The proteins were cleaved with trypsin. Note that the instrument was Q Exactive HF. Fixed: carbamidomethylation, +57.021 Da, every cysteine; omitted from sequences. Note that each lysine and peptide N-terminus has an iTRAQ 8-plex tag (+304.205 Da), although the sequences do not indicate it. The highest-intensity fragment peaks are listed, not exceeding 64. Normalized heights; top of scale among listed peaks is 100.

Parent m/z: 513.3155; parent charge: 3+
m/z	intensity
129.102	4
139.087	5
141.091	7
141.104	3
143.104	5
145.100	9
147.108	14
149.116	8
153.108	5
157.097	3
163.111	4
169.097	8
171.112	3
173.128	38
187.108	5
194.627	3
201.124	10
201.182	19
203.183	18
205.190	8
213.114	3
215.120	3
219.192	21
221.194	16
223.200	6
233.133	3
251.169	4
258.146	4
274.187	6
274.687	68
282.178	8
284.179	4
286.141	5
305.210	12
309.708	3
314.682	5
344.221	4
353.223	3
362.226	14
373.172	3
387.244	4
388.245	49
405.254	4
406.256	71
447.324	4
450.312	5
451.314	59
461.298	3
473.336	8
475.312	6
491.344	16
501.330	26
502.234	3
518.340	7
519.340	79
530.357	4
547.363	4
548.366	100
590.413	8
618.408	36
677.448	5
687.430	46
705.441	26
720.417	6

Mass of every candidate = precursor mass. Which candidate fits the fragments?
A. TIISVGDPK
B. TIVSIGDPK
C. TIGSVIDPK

B - TIVSIGDPK. Matches among the b and y ions: 6 for A, 8 for B and 5 for C.

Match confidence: 99%
Peak labels: int. IG = 171.112, int. SI-CO = 173.128, int. SI = 201.124, y2 2+ = 274.687, intact tag = 305.210, b1 = 406.256, y1 = 451.314, a2 = 491.344, b2-H2O = 501.330, b2 = 519.340, y2-H2O = 530.357, y2 = 548.366, a3 = 590.413, b3 = 618.408, a4 = 677.448, b4-H2O = 687.430, b4 = 705.441, y4 = 720.417